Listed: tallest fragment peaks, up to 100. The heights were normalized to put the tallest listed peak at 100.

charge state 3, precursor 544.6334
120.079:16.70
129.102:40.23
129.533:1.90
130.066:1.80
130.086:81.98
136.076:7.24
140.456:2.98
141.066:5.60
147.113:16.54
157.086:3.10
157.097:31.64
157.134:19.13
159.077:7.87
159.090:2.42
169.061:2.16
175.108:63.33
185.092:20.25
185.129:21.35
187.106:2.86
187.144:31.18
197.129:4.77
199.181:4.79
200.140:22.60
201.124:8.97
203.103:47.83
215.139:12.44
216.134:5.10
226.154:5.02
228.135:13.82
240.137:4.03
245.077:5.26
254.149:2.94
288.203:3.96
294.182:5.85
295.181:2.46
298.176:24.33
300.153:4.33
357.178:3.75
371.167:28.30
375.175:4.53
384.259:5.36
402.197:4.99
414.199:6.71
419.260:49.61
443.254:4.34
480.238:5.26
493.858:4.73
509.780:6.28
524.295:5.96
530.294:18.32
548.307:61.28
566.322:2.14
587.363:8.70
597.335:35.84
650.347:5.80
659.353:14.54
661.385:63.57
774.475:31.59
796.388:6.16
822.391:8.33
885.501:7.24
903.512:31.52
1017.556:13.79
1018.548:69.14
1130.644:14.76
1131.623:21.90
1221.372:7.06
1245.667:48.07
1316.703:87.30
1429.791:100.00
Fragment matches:
y1 +K 147.113
y4 +GSK 419.260
y5 +E 548.307
y6 +I 661.385
y7 +L 774.475
y8 +E 903.512
y9 +N[Deamidated] 1018.548
y9++ 509.780
y10 +I 1131.623
y10++ 566.322
y11 +N 1245.667
y12 +A 1316.703
y13 +I 1429.791
b2 +TT 203.103
y1-H2O 129.102
y1-NH3 130.086
y5-H2O 530.294
y8-H2O 885.501
y8-H2O++ 443.254
y12-NH3++ 650.347
b2-H2O 185.092
b3-H2O 298.176
b6-NH3 597.335
a2 175.108
internal IA-CO 157.134
internal IA 185.129
internal TI-CO 187.144
internal TI-H2O 197.129
internal NI-CO 200.140
internal TI 215.139
internal SK 216.134
internal NI 228.135
internal N[Deamidated]E 245.077
internal IEG 300.153
internal EGSK 402.197
internal ANIN[Deamidated] 414.199
Suggested sequence: TTIANIN[Deamidated]ELIEGSKK, probability 0.90; TTIAN[Deamidated]INELIEGSKK, probability 0.05
The site of the modification is ambiguous.
Mods: deamidation on N7
Calculated monoisotopic mass: 1630.8778 Da
Matched intensity: 81%
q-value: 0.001
Protein: Merozoite surface protein 1 (MSP1, Q8I0U8)
Location: 262-276
Observed mass: 1630.878 Da
Residues whose order the peaks leave open: G12-K14

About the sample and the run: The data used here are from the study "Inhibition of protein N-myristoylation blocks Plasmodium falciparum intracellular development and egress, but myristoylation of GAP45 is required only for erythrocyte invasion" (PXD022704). This sample is of Plasmodium falciparum 3D7 origin. Recorded for this sample: strain: 3D7; material: schizont-stage parasites (saponin-lysed infected erythrocytes); treatment: vehicle (DMSO); time: 11 hours labelling, 34 to 45 hours post-invasion; medium: RPMI 1640 with Albumax II; extract: YnMyr-labelled proteins, neutravidin enriched. Peptides were generated by digestion with trypsin. Mass spectrometer used: Q Exactive.